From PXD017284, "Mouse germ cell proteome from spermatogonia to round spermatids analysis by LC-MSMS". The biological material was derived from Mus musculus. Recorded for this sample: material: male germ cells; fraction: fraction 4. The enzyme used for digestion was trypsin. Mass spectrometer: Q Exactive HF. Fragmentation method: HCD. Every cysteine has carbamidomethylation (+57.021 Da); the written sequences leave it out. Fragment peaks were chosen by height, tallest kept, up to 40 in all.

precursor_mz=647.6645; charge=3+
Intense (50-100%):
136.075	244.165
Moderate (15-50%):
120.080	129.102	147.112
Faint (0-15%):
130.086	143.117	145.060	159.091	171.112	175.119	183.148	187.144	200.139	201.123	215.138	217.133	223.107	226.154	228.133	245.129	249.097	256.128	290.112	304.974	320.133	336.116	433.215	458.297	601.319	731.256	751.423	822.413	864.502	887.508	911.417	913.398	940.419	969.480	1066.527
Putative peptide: GSYGDLGGPIITTQVTIPK plus an aluminium ion in place of three protons (+23.958 Da), site not determined [low, 40%]; or other [low, 60%]
Neutral mass: 1939.972 Da
What each peak is:
129.10: y1-18
130.09: y1-17
136.08: Imm-Y
143.12: int. LG-28
145.06: b2
147.11: y1
171.11: int. LG
187.14: int. IT-28
200.14: int. QV-28
201.12: int. VT
215.14: int. IT
226.15: y2-18
228.13: int. QV
244.17: y2
290.11: b3-18
458.30: y4
731.26: b8